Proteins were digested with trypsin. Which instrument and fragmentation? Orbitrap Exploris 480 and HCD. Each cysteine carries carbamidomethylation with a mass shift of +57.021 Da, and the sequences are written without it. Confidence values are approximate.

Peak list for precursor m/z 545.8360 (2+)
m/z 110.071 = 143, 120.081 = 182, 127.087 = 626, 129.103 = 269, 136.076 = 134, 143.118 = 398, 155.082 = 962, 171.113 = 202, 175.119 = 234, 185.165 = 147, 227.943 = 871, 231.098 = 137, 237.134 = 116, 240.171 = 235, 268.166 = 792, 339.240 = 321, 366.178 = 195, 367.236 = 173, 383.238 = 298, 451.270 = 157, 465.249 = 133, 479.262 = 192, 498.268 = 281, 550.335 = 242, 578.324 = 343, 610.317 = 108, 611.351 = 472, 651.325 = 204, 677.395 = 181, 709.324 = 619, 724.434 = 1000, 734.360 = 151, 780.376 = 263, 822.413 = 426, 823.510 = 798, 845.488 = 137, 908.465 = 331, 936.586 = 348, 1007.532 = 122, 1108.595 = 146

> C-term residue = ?
K = lysine.

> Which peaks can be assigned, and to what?
y3 +HVK 383.238; y4 +D 498.268; y5 +L 611.351; y6 +I 724.434; y7 +V 823.510; y8 +L 936.586; b2 +GP 155.082; b3 +L 268.166; b4 +V 367.236; b8 845.488; y1-H2O 129.103; a2 127.087; a3 240.171; a4 339.240; internal-HV 237.134; internal-LDH 366.178; internal-LDHV 465.249; internal-ILDH 479.262; imm(H) 110.071

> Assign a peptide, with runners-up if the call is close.
GPLVILDHVK (confidence 0.99)

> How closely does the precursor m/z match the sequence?
The computed m/z is 545.8346; the error is therefore +2.6 ppm.